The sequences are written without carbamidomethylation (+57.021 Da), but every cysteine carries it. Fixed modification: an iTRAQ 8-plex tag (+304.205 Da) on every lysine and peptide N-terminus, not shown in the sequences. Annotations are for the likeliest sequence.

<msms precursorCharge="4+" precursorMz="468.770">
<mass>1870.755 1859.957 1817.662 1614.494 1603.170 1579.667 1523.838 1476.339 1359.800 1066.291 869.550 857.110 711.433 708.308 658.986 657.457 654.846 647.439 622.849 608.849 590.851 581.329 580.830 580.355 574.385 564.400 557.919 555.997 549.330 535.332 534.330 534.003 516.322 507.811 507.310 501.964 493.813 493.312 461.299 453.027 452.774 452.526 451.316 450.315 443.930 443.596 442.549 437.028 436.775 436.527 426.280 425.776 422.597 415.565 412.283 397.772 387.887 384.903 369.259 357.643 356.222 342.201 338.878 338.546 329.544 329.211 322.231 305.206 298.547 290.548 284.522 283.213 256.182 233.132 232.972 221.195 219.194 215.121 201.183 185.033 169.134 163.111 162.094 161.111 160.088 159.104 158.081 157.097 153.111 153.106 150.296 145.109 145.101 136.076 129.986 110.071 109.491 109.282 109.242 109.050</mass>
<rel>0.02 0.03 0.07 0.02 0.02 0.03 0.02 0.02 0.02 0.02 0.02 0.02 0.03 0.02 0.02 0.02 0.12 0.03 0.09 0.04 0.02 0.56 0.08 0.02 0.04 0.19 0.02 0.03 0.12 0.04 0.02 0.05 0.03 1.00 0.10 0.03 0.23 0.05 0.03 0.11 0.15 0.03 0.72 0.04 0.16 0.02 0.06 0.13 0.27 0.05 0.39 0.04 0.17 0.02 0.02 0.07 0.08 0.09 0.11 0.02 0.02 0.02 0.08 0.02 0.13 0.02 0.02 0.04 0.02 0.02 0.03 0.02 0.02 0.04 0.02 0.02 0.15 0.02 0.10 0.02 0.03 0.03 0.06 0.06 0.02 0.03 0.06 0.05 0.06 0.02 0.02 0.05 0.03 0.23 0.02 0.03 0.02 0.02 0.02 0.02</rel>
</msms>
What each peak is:
507.811	b4(2+)
451.316	y1
581.329	b5(2+)
426.280	b3(2+)
136.076	imm(Y)
564.400	y2
452.774	prec-64(4+)
654.846	b6(2+)
453.027	prec-64(4+) M+1
369.259	b1(2+)
397.772	b2(2+)
305.206	whole tag
711.433	y3
647.439	y3-64
356.222	y3(2+)
Leading candidate: KGGYM(ox)M(ox)IK (90%)
Chemical formula: C62[13C]21H142N19[15N]3O21S2 | Calculated monoisotopic mass: 1871.0777 Da | Bond coverage: 7 of 7 | Stretches of unproven order: none

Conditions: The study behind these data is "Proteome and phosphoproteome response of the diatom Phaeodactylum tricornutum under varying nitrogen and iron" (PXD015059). The biological material was derived from Phaeodactylum tricornutum. Recorded for this sample: material: cells; fraction: fraction 3. MS instrument: LTQ Orbitrap Velos.